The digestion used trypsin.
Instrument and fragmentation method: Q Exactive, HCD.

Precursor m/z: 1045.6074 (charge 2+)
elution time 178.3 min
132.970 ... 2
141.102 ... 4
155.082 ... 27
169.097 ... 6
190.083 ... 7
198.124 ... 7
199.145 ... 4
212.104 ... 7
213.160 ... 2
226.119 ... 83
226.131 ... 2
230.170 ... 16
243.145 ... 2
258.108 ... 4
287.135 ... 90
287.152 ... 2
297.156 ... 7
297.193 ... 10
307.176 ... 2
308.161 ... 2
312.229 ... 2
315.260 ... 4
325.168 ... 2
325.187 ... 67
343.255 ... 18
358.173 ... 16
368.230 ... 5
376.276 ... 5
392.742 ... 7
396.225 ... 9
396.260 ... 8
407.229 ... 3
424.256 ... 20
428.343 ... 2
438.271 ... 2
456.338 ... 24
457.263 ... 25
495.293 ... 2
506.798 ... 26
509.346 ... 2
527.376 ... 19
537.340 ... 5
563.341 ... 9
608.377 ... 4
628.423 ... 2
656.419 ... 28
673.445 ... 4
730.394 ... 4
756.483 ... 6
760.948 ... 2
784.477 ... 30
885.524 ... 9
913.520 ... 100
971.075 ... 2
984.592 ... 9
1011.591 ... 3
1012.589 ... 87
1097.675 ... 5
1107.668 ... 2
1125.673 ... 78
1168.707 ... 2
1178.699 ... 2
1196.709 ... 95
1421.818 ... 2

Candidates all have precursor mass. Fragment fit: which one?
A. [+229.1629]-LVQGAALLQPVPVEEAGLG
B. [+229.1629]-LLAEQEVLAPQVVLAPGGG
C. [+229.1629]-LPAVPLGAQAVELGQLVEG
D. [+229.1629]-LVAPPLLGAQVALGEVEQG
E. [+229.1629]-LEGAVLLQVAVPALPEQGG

The answer is [+229.1629]-LLAEQEVLAPQVVLAPGGG, option B. Totals of matched b and y ions: 1 for A, 13 for B, 1 for C, 1 for D and 1 for E.

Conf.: firm, 99%
Fragment ions: {"913.520": "b6", "1196.709": "b9", "287.135": "y4", "1012.589": "b7", "226.119": "int PQ", "1125.673": "b8", "325.187": "int PQV", "784.477": "b5", "656.419": "b4", "155.082": "int PG", "456.338": "b2", "424.256": "int PQVV", "527.376": "b3", "343.255": "b1", "230.170": "cleaved tag", "358.173": "y5", "885.524": "a6", "984.592": "a7", "396.225": "int APQV", "297.156": "int APQ", "190.083": "y3", "212.104": "int PGG", "198.124": "int PQ-28", "756.483": "a5", "169.097": "int AP", "1097.675": "a8", "537.340": "int PQVVL", "258.108": "int EQ", "141.102": "int AP-28", "608.377": "int PQVVLA", "315.260": "a1", "199.145": "int VV", "628.423": "a4", "312.229": "int VVL", "1178.699": "b9-18", "428.343": "a2", "1421.818": "b11", "1107.668": "b8-18", "213.160": "int VL"}